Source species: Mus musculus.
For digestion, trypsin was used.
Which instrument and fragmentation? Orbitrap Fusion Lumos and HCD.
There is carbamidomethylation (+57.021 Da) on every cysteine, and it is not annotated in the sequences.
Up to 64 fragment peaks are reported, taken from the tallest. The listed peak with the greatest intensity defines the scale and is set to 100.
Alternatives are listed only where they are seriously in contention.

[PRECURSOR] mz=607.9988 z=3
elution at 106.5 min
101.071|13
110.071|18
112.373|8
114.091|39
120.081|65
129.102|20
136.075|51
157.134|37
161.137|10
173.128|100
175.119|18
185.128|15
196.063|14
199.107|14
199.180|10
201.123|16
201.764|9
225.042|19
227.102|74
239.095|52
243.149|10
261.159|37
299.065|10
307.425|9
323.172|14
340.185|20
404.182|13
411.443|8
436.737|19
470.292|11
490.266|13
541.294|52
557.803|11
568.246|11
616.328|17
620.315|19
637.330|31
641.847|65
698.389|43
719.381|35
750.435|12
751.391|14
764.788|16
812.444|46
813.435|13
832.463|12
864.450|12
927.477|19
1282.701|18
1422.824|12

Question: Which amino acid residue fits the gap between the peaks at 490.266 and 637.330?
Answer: Gap 147.064: phenylalanine (F), residue mass 147.068.

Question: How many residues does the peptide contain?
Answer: A total of 16 residues.

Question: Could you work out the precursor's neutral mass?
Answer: The expression (m/z − 1.00728) × 3 evaluates to 1820.975 Da.

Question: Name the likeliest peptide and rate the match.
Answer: SLPEIPAHLNIFSEVR - 99%

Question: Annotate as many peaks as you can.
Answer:
y_1: 175.119
y_4: 490.266
y_5: 637.330
y_7: 864.450
y_9++: 557.803
y_11++: 641.847
y_12++: 698.389
y_14+++: 541.294
b_2: 201.123
a_2: 173.128
internal-LPE: 340.185
immonium H: 110.071
immonium F: 120.081